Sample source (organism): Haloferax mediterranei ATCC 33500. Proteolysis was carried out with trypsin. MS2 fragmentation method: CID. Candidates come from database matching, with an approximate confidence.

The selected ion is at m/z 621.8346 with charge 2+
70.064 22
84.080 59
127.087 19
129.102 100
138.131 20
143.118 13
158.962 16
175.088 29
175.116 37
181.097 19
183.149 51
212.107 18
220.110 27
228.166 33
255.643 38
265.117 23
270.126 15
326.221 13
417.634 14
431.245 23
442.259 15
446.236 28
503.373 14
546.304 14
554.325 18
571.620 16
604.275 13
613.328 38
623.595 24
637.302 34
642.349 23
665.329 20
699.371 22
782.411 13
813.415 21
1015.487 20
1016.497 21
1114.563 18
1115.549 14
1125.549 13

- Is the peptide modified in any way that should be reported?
  No modification to report.

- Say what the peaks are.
  175.116 → y1
446.236 → y4
642.349 → y6
699.371 → y7
813.415 → y8
1015.487 → y10
1114.563 → y11
228.166 → b2
613.328 → parent-NH3^2
70.064 → imm. P
84.080 → imm. K-NH3
1016.497 → y10 isotope

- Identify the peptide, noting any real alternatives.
  KVAMNGPVGVDR 0.99

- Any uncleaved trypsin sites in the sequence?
  Total missed: 1 (after K1).